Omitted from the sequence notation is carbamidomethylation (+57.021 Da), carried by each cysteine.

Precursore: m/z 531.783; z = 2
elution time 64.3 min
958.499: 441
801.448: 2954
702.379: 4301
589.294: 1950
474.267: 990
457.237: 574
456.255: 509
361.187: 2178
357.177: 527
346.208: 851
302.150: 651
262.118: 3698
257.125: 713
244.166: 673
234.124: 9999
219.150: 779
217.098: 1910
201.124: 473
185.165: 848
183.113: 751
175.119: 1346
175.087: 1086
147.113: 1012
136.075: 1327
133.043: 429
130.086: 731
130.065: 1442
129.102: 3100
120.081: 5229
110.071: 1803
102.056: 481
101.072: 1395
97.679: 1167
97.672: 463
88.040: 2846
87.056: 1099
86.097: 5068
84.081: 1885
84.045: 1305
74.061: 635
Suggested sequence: NFVLDQQAK
How sure: 99%
Alternatives: none
Mods: none | Intensity explained: 76% | Bonds covered: 6 of 8 | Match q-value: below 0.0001
Peak annotations:
958.499: 441 <unassigned>
801.448: 2954 <y7>
702.379: 4301 <y6>
589.294: 1950 <b5>
474.267: 990 <b4>
457.237: 574 <unassigned>
456.255: 509 <b4-H2O>
361.187: 2178 <b3>
357.177: 527 <int LDQ>
346.208: 851 <y3>
302.150: 651 <unassigned>
262.118: 3698 <b2>
257.125: 713 <int QQ>
244.166: 673 <unassigned>
234.124: 9999 <a2>
219.150: 779 <unassigned>
217.098: 1910 <unassigned>
201.124: 473 <y2-NH3>
185.165: 848 <unassigned>
183.113: 751 <unassigned>
175.119: 1346 <unassigned>
175.087: 1086 <unassigned>
147.113: 1012 <y1>
136.075: 1327 <unassigned>
133.043: 429 <unassigned>
130.086: 731 <y1-NH3>
130.065: 1442 <unassigned>
129.102: 3100 <y1-H2O>
120.081: 5229 <imm. F>
110.071: 1803 <unassigned>
102.056: 481 <unassigned>
101.072: 1395 <imm. Q>
97.679: 1167 <unassigned>
97.672: 463 <unassigned>
88.040: 2846 <imm. D>
87.056: 1099 <a1>
86.097: 5068 <imm. L/I>
84.081: 1885 <imm. K-NH3>
84.045: 1305 <imm. Q-NH3>
74.061: 635 <unassigned>

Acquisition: Species in the dataset: Leishmania tarentolae and Trypanosoma cruzi cruzi. The digestion used trypsin. Acquired on Q Exactive with HCD.